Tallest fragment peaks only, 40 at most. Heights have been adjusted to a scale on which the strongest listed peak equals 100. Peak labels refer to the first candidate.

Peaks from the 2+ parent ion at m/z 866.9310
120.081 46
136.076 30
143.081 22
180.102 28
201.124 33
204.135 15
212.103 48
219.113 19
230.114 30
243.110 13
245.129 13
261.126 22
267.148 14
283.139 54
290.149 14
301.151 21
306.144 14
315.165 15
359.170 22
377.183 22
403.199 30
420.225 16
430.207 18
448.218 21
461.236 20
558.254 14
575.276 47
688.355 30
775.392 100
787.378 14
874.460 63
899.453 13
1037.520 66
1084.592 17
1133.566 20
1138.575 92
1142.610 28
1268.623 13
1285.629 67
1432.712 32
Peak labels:
mz,ion
204.135,y2
461.236,y4
575.276,y5
688.355,y6
775.392,y7
874.460,y8
1037.520,y9
1138.575,y10
1285.629,y11
1432.712,y12
143.081,b2
230.114,b3
301.151,b4
448.218,b5
315.165,y3-H2O
558.254,y5-NH3
1268.623,y11-NH3
787.378,y14-NH3++
212.103,b3-H2O
283.139,b4-H2O
430.207,b5-H2O
420.225,a5
201.124,internal SL
219.113,internal AF
243.110,internal NQ
306.144,internal SAF
377.183,internal ASAF
120.081,Imm-F
136.076,Imm-Y
Hits:
1. AASAFFTYVSLNQEGK (99%)
Modifications: none | Calculated monoisotopic mass: 1731.8468 Da | Error: +0.4 ppm | Bond coverage: 12 of 15 | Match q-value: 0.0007 | Protein's organism: Mus musculus | Neutral mass: 1731.847 Da

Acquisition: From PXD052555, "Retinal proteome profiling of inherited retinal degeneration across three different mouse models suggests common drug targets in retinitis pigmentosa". The sample was obtained from Mus musculus. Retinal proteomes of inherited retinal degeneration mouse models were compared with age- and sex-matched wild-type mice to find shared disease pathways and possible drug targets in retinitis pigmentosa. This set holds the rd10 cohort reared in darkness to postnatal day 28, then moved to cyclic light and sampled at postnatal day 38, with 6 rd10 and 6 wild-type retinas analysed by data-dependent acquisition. Frozen retinas ground in liquid nitrogen, lysed in SDC buffer, reduced with TCEP, alkylated with chloroacetamide, digested with Lys-C and trypsin, desalted on C18; label-free DDA LC-MS/MS on Q Exactive, MaxQuant/MaxLFQ quantification. Protein cleavage by trypsin. Mass spectrometer: Q Exactive. Fragmentation method: HCD.